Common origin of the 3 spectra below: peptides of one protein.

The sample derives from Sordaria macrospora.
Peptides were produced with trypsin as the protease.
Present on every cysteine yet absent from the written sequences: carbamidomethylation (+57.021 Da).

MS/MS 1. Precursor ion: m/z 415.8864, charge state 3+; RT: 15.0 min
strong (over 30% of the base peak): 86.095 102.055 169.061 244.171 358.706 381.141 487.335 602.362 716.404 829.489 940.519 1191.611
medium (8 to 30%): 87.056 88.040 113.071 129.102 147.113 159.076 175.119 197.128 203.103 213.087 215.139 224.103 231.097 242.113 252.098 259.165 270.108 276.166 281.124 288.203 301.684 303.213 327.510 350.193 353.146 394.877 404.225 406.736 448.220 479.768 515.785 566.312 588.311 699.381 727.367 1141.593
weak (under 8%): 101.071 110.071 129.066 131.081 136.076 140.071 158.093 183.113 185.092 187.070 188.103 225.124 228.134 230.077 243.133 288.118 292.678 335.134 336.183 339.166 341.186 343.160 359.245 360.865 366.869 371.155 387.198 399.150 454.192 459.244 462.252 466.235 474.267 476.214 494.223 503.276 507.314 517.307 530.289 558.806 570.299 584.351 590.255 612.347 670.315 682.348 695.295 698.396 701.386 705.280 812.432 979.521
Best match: EGTEINDALRK (0.99)
Matched peaks:
86.095,imm(L/I)
87.056,imm(N)
88.040,imm(D)
102.055,a_1
129.102,y_1-H2O
147.113,y_1
159.076,a_2
169.061,b_2-H2O
187.070,b_2
203.103,TE-CO internal
213.087,TE-H2O internal
215.139,EI-CO internal
225.124,EI-H2O internal
228.134,IN internal
230.077,ND internal
231.097,TE internal
243.133,EI internal
244.171,y_4++
270.108,b_3-H2O
288.118,b_3
292.678,y_5-H2O++
301.684,y_5++
303.213,y_2
343.160,IND internal
350.193,y_6-NH3++
358.706,y_6++
399.150,b_4-H2O
406.736,y_7-NH3++
479.768,y_8++
487.335,y_4
530.289,y_9++
558.806,y_10++
584.351,y_5-H2O
602.362,y_5
698.396,y_6-H2O
699.381,y_6-NH3
716.404,y_6
829.489,y_7
940.519,y_8-H2O

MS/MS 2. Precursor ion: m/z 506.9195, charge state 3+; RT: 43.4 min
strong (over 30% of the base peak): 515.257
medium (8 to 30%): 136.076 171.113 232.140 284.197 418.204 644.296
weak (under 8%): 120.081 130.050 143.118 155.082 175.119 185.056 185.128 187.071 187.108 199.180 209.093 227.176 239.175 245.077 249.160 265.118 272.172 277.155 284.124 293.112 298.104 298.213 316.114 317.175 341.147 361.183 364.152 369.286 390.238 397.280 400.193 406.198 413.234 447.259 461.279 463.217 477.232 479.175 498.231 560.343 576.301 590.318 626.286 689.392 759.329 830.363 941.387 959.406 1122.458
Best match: VAIIYEADEPGEGR (0.99)
Matched peaks:
136.076,imm(Y)
143.118,a_2
155.082,PG internal
171.113,b_2
175.119,y_1
185.128,AI internal
187.071,AD internal
199.180,II-CO internal
227.176,II internal
232.140,y_2
245.077,DE internal
249.160,IY-CO internal
265.118,YE-CO internal
277.155,IY internal
284.124,EPG internal
284.197,b_3
293.112,YE internal
298.104,EAD-H2O internal
298.213,AII internal
316.114,EAD internal
341.147,PGEG internal
361.183,y_3
364.152,YEA internal
369.286,a_4
390.238,IIY internal
397.280,b_4
400.193,y_4-H2O
406.198,IYE internal
418.204,y_4
461.279,AIIY internal
477.232,IYEA internal
479.175,YEAD internal
498.231,y_5-NH3
515.257,y_5
560.343,b_5
626.286,y_6-H2O
644.296,y_6
689.392,b_6
759.329,y_7
830.363,y_8
941.387,y_9-H2O
959.406,y_9

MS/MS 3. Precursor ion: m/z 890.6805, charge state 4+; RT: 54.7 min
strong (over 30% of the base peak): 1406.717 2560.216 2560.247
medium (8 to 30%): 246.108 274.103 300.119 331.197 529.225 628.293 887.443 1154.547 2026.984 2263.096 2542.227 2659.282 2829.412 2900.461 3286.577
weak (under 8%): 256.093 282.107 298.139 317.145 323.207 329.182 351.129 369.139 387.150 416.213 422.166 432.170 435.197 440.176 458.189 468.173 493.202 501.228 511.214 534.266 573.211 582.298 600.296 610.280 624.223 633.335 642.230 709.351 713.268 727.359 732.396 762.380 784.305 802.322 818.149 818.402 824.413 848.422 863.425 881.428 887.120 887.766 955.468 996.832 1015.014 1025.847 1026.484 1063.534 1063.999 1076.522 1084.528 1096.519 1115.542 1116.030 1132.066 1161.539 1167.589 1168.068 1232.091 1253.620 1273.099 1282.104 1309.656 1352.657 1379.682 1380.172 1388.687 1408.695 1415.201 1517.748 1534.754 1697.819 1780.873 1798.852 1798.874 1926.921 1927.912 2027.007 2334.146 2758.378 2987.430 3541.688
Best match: (+42.01)-SGSPDSSAAVVPEAHVVETYQPPKEMLENHPSK (0.99)
Matched peaks:
246.108,a_3
256.093,b_3-H2O
274.103,b_3
282.107,SPD-H2O internal
298.139,PEA internal
300.119,SPD internal
317.145,SSAA internal
323.207,PPK internal
329.182,SAAV internal
331.197,y_3
387.150,SPDS internal
435.197,PEAH internal
458.189,PDSSA internal
468.173,b_5-H2O
529.225,PDSSAA internal
534.266,PEAHV internal
573.211,b_6
582.298,y_5
600.296,y_15+++
633.335,PEAHVV internal
642.230,b_7-H2O
709.351,y_18+++
713.268,b_8-H2O
784.305,b_9-H2O
802.322,b_9
824.413,y_7
881.428,b_18++
887.120,y_23+++
955.468,y_8
1063.534,y_18++
1084.528,y_9
1132.066,y_19++
1167.589,y_20++
1232.091,y_21++
1309.656,y_11
1379.682,y_24++
1388.687,y_12-H2O
1406.717,y_12
1415.201,y_25++
1517.748,y_13-NH3
1534.754,y_13
1697.819,y_14
1780.873,y_15-H2O
1798.874,y_15
1927.912,y_16
2026.984,y_17
2263.096,y_19
2334.146,y_20
2542.227,y_22-H2O
2560.247,y_22
2659.282,y_23
2758.378,y_24
2829.412,y_25
2900.461,y_26
3286.577,y_30

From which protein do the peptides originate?
Acetyl-coenzyme A synthetase (SMACR_04207, A0A8S8ZCQ0).

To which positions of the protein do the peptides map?
SGSPDSSAAVVPEAHVVETYQPPKEMLENHPSK (2-34), VAIIYEADEPGEGR (111-124), EGTEINDALRK (584-594).

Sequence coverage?
The covered part amounts to 58 of 667 residues (9%).